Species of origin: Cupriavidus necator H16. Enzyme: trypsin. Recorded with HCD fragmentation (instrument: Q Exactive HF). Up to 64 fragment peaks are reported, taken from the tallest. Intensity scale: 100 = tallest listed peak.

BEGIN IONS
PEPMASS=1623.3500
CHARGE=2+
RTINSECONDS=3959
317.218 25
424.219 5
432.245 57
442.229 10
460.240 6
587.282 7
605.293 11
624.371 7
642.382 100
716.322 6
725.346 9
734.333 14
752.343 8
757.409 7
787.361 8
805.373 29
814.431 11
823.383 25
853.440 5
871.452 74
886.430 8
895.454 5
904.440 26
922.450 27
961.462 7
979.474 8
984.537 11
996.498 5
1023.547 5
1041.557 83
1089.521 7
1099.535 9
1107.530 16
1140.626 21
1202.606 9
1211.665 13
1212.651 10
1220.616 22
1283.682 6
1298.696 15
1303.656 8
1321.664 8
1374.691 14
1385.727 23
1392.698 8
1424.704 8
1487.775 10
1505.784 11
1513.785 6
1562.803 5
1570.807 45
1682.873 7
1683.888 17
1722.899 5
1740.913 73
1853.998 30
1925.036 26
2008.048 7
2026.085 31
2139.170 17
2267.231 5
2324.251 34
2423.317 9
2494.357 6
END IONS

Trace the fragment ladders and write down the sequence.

Converting the precursor at m/z 1623.3500 (2+) to neutral mass gives 3244.685 Da.

Here is the y series, read from the C-terminus and starting from water plus a proton (19.018):
y ion 317.218: +298.200 = a stretch of undetermined residues
y ion 432.245: +115.027 = tentatively D
y ion 642.382: +210.137 = possibly L/I + P (order not shown)
y ion 757.409: +115.027 = D
y ion 814.431: +57.022 = G
y ion 871.452: +57.021 = G
y ion 984.537: +113.085 = L/I
y ion 1041.557: +57.020 = G
y ion 1140.626: +99.069 = V
y ion 1211.665: +71.039 = A
y ion 1298.696: +87.031 = S
y ion 1385.727: +87.031 = S
y ion 1513.785: +128.058 = Q
y ion 1570.807: +57.022 = G
y ion 1683.888: +113.081 = L/I
y ion 1740.913: +57.025 = G
y ion 1853.998: +113.085 = L/I
y ion 1925.036: +71.038 = A
y ion 2026.085: +101.049 = T
y ion 2139.170: +113.085 = L/I
y ion 2267.231: +128.061 = Q
y ion 2324.251: +57.020 = G
y ion 2423.317: +99.066 = V
y ion 2494.357: +71.040 = A
Delta mass, final y ion to intact peptide (MH+): 751.34 = a stretch of undetermined residues

b series | from N-terminus | start H+ (1.007):
b ion 460.240: +459.233 = a stretch of undetermined residues
b ion 752.343: +292.103 = possibly E + Y (order not shown)
b ion 823.383: +71.040 = A
b ion 922.450: +99.067 = V
b ion 979.474: +57.024 = G
b ion 1107.530: +128.056 = Q
b ion 1220.616: +113.086 = L/I
b ion 1321.664: +101.048 = T
b ion 1392.698: +71.034 = A
b ion 1505.784: +113.086 = L/I
b ion 1562.803: +57.019 = G

Together the steps give [459.233][292.103]AVGQLTALGLGQSSAVGLGGD[210.137][115.027][298.200], with each open stretch written as its mass. Each L may be isoleucine.

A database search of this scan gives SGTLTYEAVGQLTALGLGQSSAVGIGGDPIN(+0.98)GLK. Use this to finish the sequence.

- SGTLT: calculated 459.233, observed 459.233
- YE: calculated 292.106, observed 292.103
- PI: calculated 210.137, observed 210.137
- N(+0.98): calculated 115.027, observed 115.027
- GLK: calculated 298.200, observed 298.200
Calculated mass 3244.683 Da; observed 3244.685 Da.

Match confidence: 99%
Peak assignments: y3 = 317.218 | y4 = 432.245 | b5-H2O = 442.229 | b5 = 460.240 | b6-H2O = 605.293 | y6 = 642.382 | b7-H2O = 734.333 | b7 = 752.343 | y7 = 757.409 | b8-H2O = 805.373 | y8 = 814.431 | b8 = 823.383 | y9-H2O = 853.440 | y9 = 871.452 | b9-H2O = 904.440 | b9 = 922.450 | b10-H2O = 961.462 | b10 = 979.474 | y10 = 984.537 | y11-H2O = 1023.547 | y11 = 1041.557 | b11-H2O = 1089.521 | b11 = 1107.530 | y12 = 1140.626 | b12-H2O = 1202.606 | y13 = 1211.665 | b12 = 1220.616 | y14 = 1298.696 | b13-H2O = 1303.656 | b13 = 1321.664 | b14-H2O = 1374.691 | y15 = 1385.727 | b14 = 1392.698 | b15-H2O = 1487.775 | b15 = 1505.784 | y16 = 1513.785 | b16 = 1562.803 | y17 = 1570.807 | y18 = 1683.888 | y19-H2O = 1722.899 | y19 = 1740.913 | y20 = 1853.998 | y21 = 1925.036 | y22 = 2026.085 | y23 = 2139.170 | y24 = 2267.231 | y25 = 2324.251 | y26 = 2423.317 | y27 = 2494.357